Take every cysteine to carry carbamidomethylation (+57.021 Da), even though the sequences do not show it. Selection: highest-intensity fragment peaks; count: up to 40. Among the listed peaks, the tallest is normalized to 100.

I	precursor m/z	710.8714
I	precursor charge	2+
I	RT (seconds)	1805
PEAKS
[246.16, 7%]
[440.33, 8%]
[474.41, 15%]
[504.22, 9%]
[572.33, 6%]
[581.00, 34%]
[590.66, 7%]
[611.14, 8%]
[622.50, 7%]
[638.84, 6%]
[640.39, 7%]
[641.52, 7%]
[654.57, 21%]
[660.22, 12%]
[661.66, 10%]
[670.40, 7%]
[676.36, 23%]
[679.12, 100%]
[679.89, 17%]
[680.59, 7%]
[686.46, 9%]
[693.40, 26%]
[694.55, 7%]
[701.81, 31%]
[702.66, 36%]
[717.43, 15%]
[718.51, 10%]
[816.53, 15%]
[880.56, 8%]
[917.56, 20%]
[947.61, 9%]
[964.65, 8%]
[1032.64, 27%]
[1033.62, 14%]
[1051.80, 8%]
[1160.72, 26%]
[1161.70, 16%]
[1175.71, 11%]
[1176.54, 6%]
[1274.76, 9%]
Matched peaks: 246.16: y2 +VK, 474.41: y4 +VE, 717.43: y7 +GAD, 816.53: y8 +V, 917.56: y9 +T, 1032.64: y10 +D, 1160.72: y11 +K, 581.00: y11++, 654.57: y12++ +M(ox), 504.22: b4, 947.61: b9, 1175.71: b11 +VE, 1274.76: b12 +V, 686.46: b6-H2O, 701.81: precursor-H2O++, 1033.62: y10 iso1, 1161.70: y11 iso1, 1176.54: b11 iso1
Best match: LM(ox)KDTVGADVEVK - 99%
Mass error: +0.2 ppm | Cleavages seen: 9 of 12 | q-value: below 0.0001 | Residues the ladder does not order: G7-D9, V10-E11

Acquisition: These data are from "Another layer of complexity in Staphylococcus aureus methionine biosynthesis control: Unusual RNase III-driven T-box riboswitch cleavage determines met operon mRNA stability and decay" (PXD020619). This sample is of Staphylococcus aureus subsp. aureus str. Newman origin. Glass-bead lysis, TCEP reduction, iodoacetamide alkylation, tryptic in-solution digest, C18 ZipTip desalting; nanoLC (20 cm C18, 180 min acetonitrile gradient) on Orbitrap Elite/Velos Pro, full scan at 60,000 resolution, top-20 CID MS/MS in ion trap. Experimental condition: strain: Newman; material: cells; medium: chemically defined medium without methionine; treatment: methionine addition after methionine deprivation; dose: 10 mM methionine; time: 60 min after methionine addition; method: Orbitrap Elite, label-free. The digestion used trypsin. Which fragmentation method? CID. MS2 resolution: low (0.5 m/z tolerance).